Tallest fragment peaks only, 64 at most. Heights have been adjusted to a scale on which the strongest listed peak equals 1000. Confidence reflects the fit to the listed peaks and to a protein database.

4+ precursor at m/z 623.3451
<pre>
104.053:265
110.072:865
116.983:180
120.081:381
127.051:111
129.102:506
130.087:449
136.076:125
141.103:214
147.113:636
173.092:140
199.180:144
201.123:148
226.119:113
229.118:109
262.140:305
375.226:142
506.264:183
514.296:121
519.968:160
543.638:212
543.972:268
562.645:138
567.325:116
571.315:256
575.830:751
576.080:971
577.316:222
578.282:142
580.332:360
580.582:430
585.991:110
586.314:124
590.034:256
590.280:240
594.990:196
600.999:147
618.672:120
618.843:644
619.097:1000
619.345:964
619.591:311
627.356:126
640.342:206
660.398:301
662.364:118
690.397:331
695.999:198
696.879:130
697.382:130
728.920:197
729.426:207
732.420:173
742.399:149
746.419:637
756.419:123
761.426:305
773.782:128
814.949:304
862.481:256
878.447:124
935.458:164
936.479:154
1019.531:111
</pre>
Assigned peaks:
y1 +K	147.113
y2 +D	262.140
y3 +L	375.226
y4 +M	506.264
y5 +L	619.345
y6 +A	690.397
y7 +A	761.426
y8 +T	862.481
y16+++	627.356
y20++++	580.332
b11++	640.342
b12++ +L	696.879
b13++ +V	746.419
b14++ +H	814.949
b14+++	543.638
b15+++ +T	577.316
b16+++ +A	600.999
b18+++ +AL	662.364
y1-H2O	129.102
y1-NH3	130.087
b8-NH3	878.447
p-H2O++++	618.843
p-NH3++++	619.097
int TA	173.092
int LD-CO	201.123
int LD	229.118
imm M	104.053
imm H	110.072
b14+++ M+1	543.972
y20++++ M+1	580.582
b12++ M+1	697.382
Top candidate: GDPLLDQRRLDLVHTAALMLDK - near certain, 99%
Elemental formula: C108H184N32O33S
Calculated mass: 2489.3424 Da
Error: +3.6 ppm
Intensity explained: 60%
Bond coverage: 13 of 21
From protein: U5 small nuclear ribonucleoprotein 200 kDa helicase (Snrnp200, Q6P4T2)
Location: 945-966
Organism: Mus musculus
Precursor neutral mass: 2489.351 Da
Order taken from the database: G1-D2, P3-D6, Q7-D11

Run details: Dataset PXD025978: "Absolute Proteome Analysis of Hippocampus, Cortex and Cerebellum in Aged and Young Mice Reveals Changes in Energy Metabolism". The material is from Mus musculus. Sample details: strain: C57BL/10J; extract: SDS lysate, MED FASP LysC and trypsin digest. The protease here was trypsin. The measurements used Q Exactive HF as the mass spectrometer and HCD for fragmentation.